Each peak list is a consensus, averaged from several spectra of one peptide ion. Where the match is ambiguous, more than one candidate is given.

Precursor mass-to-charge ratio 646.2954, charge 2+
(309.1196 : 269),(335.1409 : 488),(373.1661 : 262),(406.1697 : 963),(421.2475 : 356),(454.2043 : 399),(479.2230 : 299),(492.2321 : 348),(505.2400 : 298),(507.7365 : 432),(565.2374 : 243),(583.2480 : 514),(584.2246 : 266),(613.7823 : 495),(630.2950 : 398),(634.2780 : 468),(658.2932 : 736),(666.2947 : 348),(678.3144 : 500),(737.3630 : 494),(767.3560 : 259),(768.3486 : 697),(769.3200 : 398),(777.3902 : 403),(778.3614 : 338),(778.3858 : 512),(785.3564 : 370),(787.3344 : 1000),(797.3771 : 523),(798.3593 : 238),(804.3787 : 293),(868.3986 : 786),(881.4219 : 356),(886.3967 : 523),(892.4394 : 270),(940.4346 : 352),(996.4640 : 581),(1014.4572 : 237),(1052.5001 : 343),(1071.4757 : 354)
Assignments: 373.1661: b4 | 406.1697: y5 | 505.2400: y6 | 630.2950: a7 | 634.2780: y7 | 658.2932: b7 | 769.3200: b8-H2O | 787.3344: b8 | 804.3787: y9 | 868.3986: b9-H2O | 886.3967: b9 | 1014.4572: b11 | 1071.4757: b12
Plausible peptides:
1. TEAADGLEVAGGAM	confident, 99%
Modified residues: none
Molecular formula: C52H86N14O22S
Matched intensity: 39%
Cleavages seen: 7 of 13
Taxon: Zea mays

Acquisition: Biological source: Zea mays. Fragmented using CID.